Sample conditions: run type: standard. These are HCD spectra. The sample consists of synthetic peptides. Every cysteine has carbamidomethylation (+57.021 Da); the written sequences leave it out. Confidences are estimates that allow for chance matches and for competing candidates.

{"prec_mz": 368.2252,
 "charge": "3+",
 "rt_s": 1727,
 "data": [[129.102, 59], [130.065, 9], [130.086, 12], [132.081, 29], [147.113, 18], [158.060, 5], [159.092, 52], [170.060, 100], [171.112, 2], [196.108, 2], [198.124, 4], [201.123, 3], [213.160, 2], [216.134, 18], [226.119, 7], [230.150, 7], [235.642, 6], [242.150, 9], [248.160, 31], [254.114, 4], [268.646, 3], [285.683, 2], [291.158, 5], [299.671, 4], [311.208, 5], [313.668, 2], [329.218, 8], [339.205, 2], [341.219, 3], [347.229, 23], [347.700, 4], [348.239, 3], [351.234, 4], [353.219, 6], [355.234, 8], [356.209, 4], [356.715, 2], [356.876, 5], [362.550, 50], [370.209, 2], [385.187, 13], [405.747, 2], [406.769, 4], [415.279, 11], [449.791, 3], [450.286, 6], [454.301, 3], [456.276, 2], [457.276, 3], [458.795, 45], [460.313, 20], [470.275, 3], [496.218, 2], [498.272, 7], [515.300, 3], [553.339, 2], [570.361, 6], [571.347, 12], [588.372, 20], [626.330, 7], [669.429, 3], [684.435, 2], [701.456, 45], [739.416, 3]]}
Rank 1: WSKIQIVTK - confident, 99%
PTMs: none | Explained intensity: 71%
Fragment annotation:
y1-H2O	129.102
y1-NH3	130.086
y1	147.113
immonium W	159.092
int SK-H2O	198.124
int VT	201.123
int IV	213.160
int SK	216.134
y2-H2O	230.150
int IQ	242.150
y2	248.160
y5-H2O(2+)	285.683
b5-NH3(2+)	313.668
y3-H2O	329.218
int QIV	341.219
y3	347.229
y6(2+)	351.234
int IQI	355.234
prec-NH3(3+)	362.550
b6-NH3(2+)	370.209
b3-NH3	385.187
y7-NH3(2+)	406.769
y7(2+)	415.279
y8-H2O(2+)	449.791
y8-NH3(2+)	450.286
int IQIV	454.301
int SKIQ	457.276
y8(2+)	458.795
y4	460.313
b4-NH3	498.272
b4	515.300
y5-H2O	570.361
y5-NH3	571.347
y5	588.372
b5-NH3	626.330
y6-NH3	684.435
y6	701.456
b6-NH3	739.416